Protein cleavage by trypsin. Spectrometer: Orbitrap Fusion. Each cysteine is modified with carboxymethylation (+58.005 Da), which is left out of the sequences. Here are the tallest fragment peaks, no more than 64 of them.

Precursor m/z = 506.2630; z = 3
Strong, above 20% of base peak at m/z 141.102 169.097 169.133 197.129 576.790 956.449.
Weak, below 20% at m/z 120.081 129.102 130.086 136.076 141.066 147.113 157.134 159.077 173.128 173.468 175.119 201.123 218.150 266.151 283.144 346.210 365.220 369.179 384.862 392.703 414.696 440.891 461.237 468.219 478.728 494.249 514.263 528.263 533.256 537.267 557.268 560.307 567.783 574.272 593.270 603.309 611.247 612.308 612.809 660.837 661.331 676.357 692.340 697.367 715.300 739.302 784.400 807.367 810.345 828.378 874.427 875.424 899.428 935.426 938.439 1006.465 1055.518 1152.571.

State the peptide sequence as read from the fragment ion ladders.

With m/z 506.2630 and charge 3+, the precursor has a neutral mass of 1515.767 Da.

The y-ion series, read from the C-terminus, with a start of 19.018 (water plus a proton):
y1 147.113: +128.095 = K
y2 218.150: +71.037 = A
y? 346.210: +128.060 = a gap (could be Q, or A + G, in either order)
y? 461.237: +115.027 = D
y? 560.307: +99.070 = V
y? 697.367: +137.060 = H
y? 784.400: +87.033 = S
y? 899.428: +115.028 = D
y? 956.449: +57.021 = G
y? 1055.518: +99.069 = V
y? 1152.571: +97.053 = P
Going from the last y ion to the whole peptide (MH+): 364.20 = unidentified residues

With a proton (1.007) as the starting point, the b ladder from the N-terminus reads:
b2 197.129: +196.122 = a gap (could be P + V, in either order)
b4 365.220: +168.091 = a gap (could be A + P, in either order)

Combined: [gap 196.122][gap 168.091]PVGDSHVD[gap 128.060]AK. These steps give only the mass of each gap.

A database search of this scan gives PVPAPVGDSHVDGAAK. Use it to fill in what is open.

PV weighs 196.121, for the gap of 196.122.
PA weighs 168.090, for the gap of 168.091.
GA weighs 128.059, for the gap of 128.060.
The whole peptide comes to 1515.768 Da, against 1515.767 measured.

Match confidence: 0.99
Identified fragments:
- y1-H2O, 129.102
- y1-NH3, 130.086
- int(PA-CO), 141.102
- y1, 147.113
- int(PA), 169.097
- a2, 169.133
- b2, 197.129
- y2-NH3, 201.123
- y2, 218.150
- int(PAP), 266.151
- y4, 346.210
- b4, 365.220
- int(PVGD), 369.179
- y8(2+), 392.703
- y14(3+), 440.891
- y5, 461.237
- y10(2+), 478.728
- y11(2+), 528.263
- int(PAPVGD), 537.267
- y6, 560.307
- y12-H2O(2+), 567.783
- y12(2+), 576.790
- int(PVGDSH), 593.270
- y13(2+), 612.308
- y13(2+) iso1, 612.809
- y14(2+), 660.837
- y7, 697.367
- y8, 784.400
- y9, 899.428
- y10-H2O, 938.439
- y10, 956.449
- y11, 1055.518
- y12, 1152.571